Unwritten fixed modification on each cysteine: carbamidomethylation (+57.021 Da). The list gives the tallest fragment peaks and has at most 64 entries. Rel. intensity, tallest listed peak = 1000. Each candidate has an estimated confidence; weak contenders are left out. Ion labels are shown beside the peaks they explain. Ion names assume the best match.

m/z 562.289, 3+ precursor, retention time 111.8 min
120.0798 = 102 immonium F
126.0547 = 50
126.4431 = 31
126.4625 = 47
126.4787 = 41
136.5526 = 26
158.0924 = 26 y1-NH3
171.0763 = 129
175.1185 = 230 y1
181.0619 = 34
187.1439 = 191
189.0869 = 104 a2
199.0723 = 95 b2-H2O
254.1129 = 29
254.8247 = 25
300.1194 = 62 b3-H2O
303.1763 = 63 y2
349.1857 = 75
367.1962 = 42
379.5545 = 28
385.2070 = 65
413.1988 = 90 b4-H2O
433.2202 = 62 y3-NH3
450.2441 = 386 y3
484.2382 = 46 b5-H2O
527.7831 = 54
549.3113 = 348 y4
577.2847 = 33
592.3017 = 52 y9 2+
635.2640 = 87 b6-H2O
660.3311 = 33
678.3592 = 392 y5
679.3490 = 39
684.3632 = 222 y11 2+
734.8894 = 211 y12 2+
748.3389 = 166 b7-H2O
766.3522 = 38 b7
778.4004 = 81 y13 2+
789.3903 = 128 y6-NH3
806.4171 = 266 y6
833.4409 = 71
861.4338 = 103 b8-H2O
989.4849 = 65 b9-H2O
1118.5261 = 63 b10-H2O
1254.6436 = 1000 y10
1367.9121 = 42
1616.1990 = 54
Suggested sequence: ESTIAEIIQEVFQR plus a sodium ion in place of a proton (+21.982 Da), site not determined
Confidence: 0.90
Protein match: Glycogen debranching enzyme (SMACR_01428, A0A8S8ZXT7)
Location: 1213-1226
Organism: Sordaria macrospora
Observed mass: 1683.845 Da

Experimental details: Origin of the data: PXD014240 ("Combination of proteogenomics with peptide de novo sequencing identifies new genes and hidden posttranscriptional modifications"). Sample organism: Sordaria macrospora. Experimental condition: strain: R19027 (wild type); genotype: wild type; genome: PRJNA391581; material: mycelium; time: 7 days; medium: BMM liquid medium; method: trypsin digestion, pH 8. Digested with trypsin.